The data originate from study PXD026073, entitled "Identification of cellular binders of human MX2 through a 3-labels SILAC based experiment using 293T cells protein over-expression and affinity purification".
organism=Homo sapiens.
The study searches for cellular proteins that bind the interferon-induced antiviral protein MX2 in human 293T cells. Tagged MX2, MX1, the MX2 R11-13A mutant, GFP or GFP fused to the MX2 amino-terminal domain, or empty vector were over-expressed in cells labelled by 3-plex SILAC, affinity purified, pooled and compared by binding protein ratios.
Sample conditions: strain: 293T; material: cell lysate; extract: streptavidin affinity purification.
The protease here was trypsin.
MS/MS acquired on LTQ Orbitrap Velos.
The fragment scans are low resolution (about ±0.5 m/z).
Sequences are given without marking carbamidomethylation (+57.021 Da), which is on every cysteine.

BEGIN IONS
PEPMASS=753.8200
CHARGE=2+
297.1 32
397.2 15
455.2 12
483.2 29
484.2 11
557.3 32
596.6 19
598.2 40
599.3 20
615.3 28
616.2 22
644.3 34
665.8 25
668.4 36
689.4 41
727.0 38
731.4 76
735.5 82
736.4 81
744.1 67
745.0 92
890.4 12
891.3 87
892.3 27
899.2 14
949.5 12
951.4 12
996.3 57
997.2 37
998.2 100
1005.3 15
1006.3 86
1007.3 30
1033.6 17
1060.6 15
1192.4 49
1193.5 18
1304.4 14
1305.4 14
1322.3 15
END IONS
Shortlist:
- EGQWDCSSCLVR(+10) [0.99]
Modifications: a heavy SILAC label on R12
Elemental formula: C54[13C]6H93N15[15N]4O22S2
Calculated monoisotopic mass: 1505.6267 Da
Share of listed intensity explained: 53%
Cleavages seen: 8 of 11
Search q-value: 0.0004
Taxon: Homo sapiens
Stretches of unproven order: G2-Q3, L10-R12
Fragment annotation:
b3-H2O 297.1
y3 397.2
b4-H2O 483.2
y4 557.3
y9++ 596.6
b5-H2O 598.2
b5-H2O isotope 599.3
b5 616.2
y5 644.3
y11++ 689.4
y6 731.4
p-H2O++ 745.0
y7 891.3
y7 isotope 892.3
y8 1006.3
y8 isotope 1007.3
y9 1192.4
y9 isotope 1193.5
b11-H2O 1304.4
b11-NH3 1305.4